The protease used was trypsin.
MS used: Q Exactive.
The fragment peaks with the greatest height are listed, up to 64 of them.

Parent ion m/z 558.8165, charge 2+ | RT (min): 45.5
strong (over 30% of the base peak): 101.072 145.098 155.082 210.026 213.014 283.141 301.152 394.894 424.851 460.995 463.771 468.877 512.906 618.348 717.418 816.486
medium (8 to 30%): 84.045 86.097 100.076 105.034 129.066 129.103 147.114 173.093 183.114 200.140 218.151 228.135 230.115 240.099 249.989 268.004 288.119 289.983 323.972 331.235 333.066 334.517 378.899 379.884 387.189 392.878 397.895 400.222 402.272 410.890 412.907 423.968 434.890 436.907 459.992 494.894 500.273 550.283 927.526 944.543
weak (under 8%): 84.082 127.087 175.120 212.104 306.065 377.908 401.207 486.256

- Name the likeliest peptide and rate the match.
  {"ATQVVSEAIAK": "99%"}

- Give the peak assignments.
    84.045 imm. E-H2O
  84.082 imm. K-NH3
  86.097 imm. L/I
  101.072 imm. Q
  129.103 y1-H2O
  145.098 a2
  147.114 y1
  155.082 b2-H2O
  173.093 b2
  200.140 y2-H2O
  212.104 int(TQ-H2O)
  218.151 y2
  228.135 int(QV)
  230.115 int(TQ)
  283.141 b3-H2O
  288.119 int(SEA)
  301.152 b3
  331.235 y3
  387.189 int(VSEA)
  400.222 b4
  401.207 int(SEAI)
  402.272 y4
  463.771 y9-H2O²⁺
  618.348 y6
  717.418 y7
  816.486 y8
  927.526 y9-NH3
  944.543 y9

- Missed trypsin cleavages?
  There are none.

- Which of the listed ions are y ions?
  y1, y2, y3, y4, y6, y7, y8 and y9.

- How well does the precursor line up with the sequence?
  Error -0.2 ppm vs. calculated m/z 558.8166.

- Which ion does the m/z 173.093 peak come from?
  The peak at m/z 173.093 comes from b2, that is, the first 2 residues (AT), charge 1+.